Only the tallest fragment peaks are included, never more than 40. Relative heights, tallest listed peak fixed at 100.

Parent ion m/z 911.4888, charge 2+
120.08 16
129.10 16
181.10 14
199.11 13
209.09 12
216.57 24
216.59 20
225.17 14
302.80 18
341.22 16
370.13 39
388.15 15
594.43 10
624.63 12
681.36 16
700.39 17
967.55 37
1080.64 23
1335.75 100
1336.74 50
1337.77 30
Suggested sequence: GDQSVPSALGPLPSVIER, probability 0.90
Matched intensity: 45% | Backbone bonds with an ion: 5 of 17 | Observed mass: 1820.963 Da | Order taken from the database: G1-S4, P6-A8, G10-L12, P13-R18
Annotation:
b4-H2O: 370.13
b4: 388.15
y6: 700.39
y9: 967.55
y10: 1080.64
y13: 1335.75

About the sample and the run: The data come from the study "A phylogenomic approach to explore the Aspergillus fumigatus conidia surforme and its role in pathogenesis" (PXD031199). Experimental condition: material: conidial surface peptides (trypsin shaving); medium: potato dextrose agar. Protease used: trypsin. The experiment used Q Exactive HF as its mass spectrometer.